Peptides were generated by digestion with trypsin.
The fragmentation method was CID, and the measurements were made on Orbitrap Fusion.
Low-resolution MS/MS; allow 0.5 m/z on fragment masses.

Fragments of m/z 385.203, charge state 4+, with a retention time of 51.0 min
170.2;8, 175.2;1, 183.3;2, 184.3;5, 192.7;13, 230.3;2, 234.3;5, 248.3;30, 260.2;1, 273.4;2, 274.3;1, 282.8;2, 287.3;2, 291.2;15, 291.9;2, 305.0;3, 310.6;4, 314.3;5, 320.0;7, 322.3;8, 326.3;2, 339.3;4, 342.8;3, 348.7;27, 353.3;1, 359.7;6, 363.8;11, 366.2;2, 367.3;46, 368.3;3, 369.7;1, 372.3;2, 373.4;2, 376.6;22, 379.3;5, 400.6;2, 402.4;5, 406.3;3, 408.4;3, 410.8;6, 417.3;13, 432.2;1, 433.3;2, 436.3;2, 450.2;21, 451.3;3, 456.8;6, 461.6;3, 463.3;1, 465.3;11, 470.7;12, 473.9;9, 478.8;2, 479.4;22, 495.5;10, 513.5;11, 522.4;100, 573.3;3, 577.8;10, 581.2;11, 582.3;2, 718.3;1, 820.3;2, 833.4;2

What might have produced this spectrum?
[+229.1629]-HQPLDHMQFR, probability 0.99

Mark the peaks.
522.4,y8++
367.3,b1
248.3,b2++
348.7,y8+++
479.4,b6++
450.2,y3
291.2,y4++
417.3,y6++
581.2,y4
513.5,y8-H2O++
363.8,b7+++
495.5,b2
473.9,y7++
322.3,y2
359.7,y5++
410.8,b5++
184.3,b1++
339.3,a1
451.3,y3 isotope
368.3,b1 isotope
433.3,y3-NH3
833.4,y6
582.3,y4 isotope

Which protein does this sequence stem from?
Rhamnogalacturonan II specific xylosyltransferase (PAPYR_10052, A0ABQ8UCM2), residues 865 to 874.

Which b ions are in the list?
b1, b2, b5, b6 and b7.

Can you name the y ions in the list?
y2, y3, y4, y5, y6, y7 and y8.